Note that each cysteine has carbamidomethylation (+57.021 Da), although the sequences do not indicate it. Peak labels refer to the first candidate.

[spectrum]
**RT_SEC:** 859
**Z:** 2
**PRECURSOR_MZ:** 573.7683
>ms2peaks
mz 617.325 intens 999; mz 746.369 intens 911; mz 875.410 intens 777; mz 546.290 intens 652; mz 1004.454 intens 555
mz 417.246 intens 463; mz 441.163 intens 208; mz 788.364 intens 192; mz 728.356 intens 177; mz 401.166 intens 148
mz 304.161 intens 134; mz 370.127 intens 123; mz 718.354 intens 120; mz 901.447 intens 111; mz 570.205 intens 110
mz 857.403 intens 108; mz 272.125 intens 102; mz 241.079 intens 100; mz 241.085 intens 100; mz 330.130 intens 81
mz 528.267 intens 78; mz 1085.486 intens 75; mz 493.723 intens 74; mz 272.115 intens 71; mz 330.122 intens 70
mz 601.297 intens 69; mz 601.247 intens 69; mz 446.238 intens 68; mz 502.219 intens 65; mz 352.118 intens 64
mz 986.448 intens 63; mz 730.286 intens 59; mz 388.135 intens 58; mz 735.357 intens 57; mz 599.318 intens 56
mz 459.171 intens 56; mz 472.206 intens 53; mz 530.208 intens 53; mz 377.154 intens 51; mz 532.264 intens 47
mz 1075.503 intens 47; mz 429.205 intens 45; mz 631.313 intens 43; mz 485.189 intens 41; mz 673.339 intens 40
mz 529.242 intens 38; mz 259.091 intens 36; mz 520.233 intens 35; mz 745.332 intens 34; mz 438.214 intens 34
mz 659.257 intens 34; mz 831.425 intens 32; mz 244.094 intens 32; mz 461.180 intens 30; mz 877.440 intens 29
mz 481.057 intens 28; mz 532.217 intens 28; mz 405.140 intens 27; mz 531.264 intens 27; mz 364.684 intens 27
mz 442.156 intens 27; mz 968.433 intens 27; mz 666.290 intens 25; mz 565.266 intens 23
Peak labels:
304.16: y2
417.25: y3
546.29: y4
617.33: y5
746.37: y6
875.41: y7
438.21: y7++
1004.45: y8
1075.50: y9
272.13: b3
401.17: b4
530.21: b5
601.25: b6
730.29: b7
599.32: y5-H2O
728.36: y6-H2O
364.68: y6-H2O++
857.40: y7-H2O
429.21: y7-H2O++
986.45: y8-H2O
493.72: y8-H2O++
529.24: y9-H2O++
259.09: internal EE
330.13: internal AEE
370.13: internal EEE-H2O
388.14: internal EEE
459.17: internal AEEE
Match: AAEEEAELER
Certainty: 0.99
PTMs: none; Elemental formula: C46H75N13O21; Monoisotopic mass: 1145.5200 Da; Matched intensity: 72%; Bond coverage: 8 of 9; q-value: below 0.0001; Order not fixed by the main ion series: E9-R10

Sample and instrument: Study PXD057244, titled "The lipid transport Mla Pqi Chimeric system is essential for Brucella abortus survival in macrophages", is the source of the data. The sample was prepared from Brucella abortus. Sample details: material: cell lysate; extract: Strep-tag affinity pull-down of MpcA (MagStrep XT beads). Enzyme: trypsin. The data come from timsTOF Pro.